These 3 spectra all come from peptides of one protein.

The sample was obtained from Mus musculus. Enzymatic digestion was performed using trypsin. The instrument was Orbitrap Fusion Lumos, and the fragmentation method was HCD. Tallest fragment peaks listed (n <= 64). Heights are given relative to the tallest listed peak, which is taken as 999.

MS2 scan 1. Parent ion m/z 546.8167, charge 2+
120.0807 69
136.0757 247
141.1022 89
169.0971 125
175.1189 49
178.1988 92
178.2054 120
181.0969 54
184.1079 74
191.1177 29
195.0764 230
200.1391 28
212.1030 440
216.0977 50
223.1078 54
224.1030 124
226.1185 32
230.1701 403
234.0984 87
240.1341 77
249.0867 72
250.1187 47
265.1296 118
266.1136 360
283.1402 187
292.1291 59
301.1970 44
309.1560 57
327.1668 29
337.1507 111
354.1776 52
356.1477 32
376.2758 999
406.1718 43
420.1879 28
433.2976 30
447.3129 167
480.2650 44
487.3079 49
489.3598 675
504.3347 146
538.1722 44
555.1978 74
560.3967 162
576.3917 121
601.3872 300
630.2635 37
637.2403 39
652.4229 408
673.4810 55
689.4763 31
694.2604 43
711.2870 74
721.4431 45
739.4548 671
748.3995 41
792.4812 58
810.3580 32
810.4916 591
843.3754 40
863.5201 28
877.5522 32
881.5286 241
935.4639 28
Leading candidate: NPAASYLK[TMT6plex] (0.99)
Identified fragments:
376.2758  y1
489.3598  y2
739.4548  y4
810.4916  y5
212.1030  b2
652.4229  y3
230.1701  cleaved tag
266.1136  b3-NH3
136.0757  imm(Y)
881.5286  y6
195.0764  b2-NH3
283.1402  b3
169.0971  internal-PA
265.1296  b3-H2O
337.1507  b4-NH3
141.1022  internal-PA-CO
240.1341  internal-PAA
184.1079  a2
792.4812  y5-H2O
354.1776  b4
721.4431  y4-H2O
327.1668  internal-PAAS
863.5201  y6-H2O

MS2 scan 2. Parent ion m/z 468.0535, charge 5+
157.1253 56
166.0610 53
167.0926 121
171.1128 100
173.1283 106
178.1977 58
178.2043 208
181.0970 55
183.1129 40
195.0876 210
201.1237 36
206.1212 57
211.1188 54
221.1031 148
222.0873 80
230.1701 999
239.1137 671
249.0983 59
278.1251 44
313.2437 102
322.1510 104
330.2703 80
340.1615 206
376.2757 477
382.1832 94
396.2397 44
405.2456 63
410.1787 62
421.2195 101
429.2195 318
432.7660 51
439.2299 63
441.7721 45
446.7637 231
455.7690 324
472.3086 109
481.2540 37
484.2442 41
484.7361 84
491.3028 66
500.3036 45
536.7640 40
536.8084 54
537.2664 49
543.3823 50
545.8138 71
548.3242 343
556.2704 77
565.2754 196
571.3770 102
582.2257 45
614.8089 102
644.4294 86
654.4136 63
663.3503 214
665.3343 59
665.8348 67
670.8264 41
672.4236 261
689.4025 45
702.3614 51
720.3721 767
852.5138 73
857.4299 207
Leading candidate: THTVNK[TMT6plex]PTVGSQHGDGDK[TMT6plex] (0.99)
Identified fragments:
230.1701  cleaved tag
720.3721  y5
239.1137  b2
376.2757  y1
548.3242  y3
455.7690  b6 2+
429.2195  y6 2+
672.4236  internal-TVNK[TMT6plex]
446.7637  b6-H2O 2+
663.3503  y4
195.0876  internal-HG
857.4299  y6
340.1615  b3
565.2754  y9 2+
221.1031  b2-H2O
167.0926  internal-HG-CO
472.3086  internal-NK[TMT6plex]
173.1283  internal-TV-CO
322.1510  b3-H2O
571.3770  internal-VNK[TMT6plex]
614.8089  y10 2+
421.2195  b4-H2O
484.7361  y7-NH3 2+
556.2704  y9-H2O 2+
545.8138  b8-H2O 2+
665.8348  y11 2+ isotope
491.3028  y2
439.2299  b4
410.1787  internal-GSQH
665.3343  y11 2+
211.1188  a2
702.3614  y5-H2O
537.2664  y8 2+ isotope
484.2442  y7-H2O 2+
536.7640  y8 2+
183.1129  internal-TV-H2O
201.1237  internal-TV

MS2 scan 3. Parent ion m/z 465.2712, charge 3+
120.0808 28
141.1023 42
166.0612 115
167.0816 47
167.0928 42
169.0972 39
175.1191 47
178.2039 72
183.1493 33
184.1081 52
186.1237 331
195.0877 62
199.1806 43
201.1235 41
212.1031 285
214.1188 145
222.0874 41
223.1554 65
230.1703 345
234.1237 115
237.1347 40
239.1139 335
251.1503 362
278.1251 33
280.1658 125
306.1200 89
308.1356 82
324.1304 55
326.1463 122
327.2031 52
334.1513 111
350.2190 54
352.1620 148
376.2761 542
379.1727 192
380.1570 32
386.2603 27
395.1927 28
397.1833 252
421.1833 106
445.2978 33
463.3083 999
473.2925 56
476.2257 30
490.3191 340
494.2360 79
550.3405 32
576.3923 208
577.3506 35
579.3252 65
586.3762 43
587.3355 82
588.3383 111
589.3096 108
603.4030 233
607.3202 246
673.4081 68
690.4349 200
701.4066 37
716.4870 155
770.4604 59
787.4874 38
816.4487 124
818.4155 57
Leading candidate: THSAPLPNISK[TMT6plex] (0.99)
Identified fragments:
463.3083  y2
376.2761  y1
230.1703  cleaved tag
239.1139  b2
212.1031  internal-PN
397.1833  b4
607.3202  b6
576.3923  y3
690.4349  y4
379.1727  b4-H2O
326.1463  b3
589.3096  b6-H2O
308.1356  b3-H2O
494.2360  b5
673.4081  y4-NH3
579.3252  a6
223.1554  y2-H2O 2+
770.4604  y5-NH3
818.4155  b8
184.1081  internal-PN-CO
141.1023  internal-AP-CO
201.1235  internal-IS
169.0972  internal-AP
787.4874  y5
445.2978  y2-H2O
476.2257  b5-H2O

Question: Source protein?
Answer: Cordon-bleu protein-like 1 (Cobll1, Q3UMF0).

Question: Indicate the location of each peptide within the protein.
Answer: NPAASYLK (778-785), THSAPLPNISK (1005-1015), THTVNKPTVGSQHGDGDK (1169-1186).

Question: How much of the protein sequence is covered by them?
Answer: Of the 1273 residues in the protein, the peptides cover 37, or 3%.